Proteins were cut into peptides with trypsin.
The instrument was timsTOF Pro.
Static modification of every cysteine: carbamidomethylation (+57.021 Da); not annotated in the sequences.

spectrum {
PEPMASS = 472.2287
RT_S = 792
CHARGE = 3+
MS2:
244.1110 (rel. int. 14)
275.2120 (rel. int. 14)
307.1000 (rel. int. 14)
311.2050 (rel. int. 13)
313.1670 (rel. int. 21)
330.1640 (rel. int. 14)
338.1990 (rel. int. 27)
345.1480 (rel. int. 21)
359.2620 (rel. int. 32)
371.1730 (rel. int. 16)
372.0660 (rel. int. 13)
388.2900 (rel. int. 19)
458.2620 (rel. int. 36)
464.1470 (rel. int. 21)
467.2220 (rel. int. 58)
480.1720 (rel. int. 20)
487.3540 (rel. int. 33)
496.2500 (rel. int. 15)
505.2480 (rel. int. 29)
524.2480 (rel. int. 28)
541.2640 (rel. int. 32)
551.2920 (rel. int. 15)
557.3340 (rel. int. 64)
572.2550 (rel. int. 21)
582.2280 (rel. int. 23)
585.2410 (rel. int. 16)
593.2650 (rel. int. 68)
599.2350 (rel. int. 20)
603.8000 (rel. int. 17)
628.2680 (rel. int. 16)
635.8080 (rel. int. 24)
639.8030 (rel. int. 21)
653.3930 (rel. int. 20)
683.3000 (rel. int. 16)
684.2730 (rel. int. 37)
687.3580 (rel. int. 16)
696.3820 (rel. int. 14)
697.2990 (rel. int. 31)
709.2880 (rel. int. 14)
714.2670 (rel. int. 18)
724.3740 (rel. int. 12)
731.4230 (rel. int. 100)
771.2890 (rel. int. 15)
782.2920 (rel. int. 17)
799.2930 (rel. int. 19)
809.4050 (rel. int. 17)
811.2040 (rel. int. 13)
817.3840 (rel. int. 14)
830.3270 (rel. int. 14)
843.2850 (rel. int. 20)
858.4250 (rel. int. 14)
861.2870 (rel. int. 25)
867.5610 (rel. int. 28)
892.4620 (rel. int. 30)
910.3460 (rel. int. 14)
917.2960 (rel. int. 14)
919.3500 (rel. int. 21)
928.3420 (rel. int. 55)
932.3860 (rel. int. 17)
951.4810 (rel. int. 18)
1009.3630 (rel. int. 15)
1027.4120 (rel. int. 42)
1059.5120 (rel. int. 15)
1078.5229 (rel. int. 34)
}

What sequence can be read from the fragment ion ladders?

In neutral form, the 3+ precursor at m/z 472.2287 has a mass of 1413.664 Da.

y series, reading in from the C-terminus, initial value water plus a proton (19.018):
y2 275.2120: +256.1942 = possibly K + K
y3 388.2900: +113.0780 = L/I
y4 487.3540: +99.0640 = V
y6 731.4230: +244.0690 = a gap that could be D + E, or M(+15.99) + P
MH+ exceeds the last y ion by 683.25, corresponding to a gap of unknown composition

b ladder, read from the N-terminal end, beginning with a proton (1.007):
b? 467.2220: +466.2147 = a gap of unknown composition
b? 524.2480: +57.0260 = G
b? 684.2730: +160.0250 = C(+57.02)
b? 799.2930: +115.0200 = D
b? 928.3420: +129.0490 = E
b? 1027.4120: +99.0700 = V
Gap between the last b ion and the whole peptide (MH+, less water): 369.25 = a gap of unknown composition

The steps fix [gap 466.2147]GCDEVL[gap 256.1942], where a mass stands for residues that they leave open. Leu and Ile weigh the same, so both are written L.

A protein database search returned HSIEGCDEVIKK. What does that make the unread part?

HSIE weighs 466.218, for the gap of 466.2147.
KK weighs 256.190, for the gap of 256.1942.
The whole peptide comes to 1413.692 Da, against 1413.664 measured.

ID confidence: 90%
Fragment assignments:
* 731.4230 = y6
* 467.2220 = b4
* 928.3420 = b8
* 1027.4120 = b9
* 684.2730 = b6
* 487.3540 = y4
* 524.2480 = b5
* 799.2930 = b7
* 388.2900 = y3
* 496.2500 = a5
* 1059.5120 = y9-H2O
* 330.1640 = int SIE
* 910.3460 = b8-H2O
* 275.2120 = y2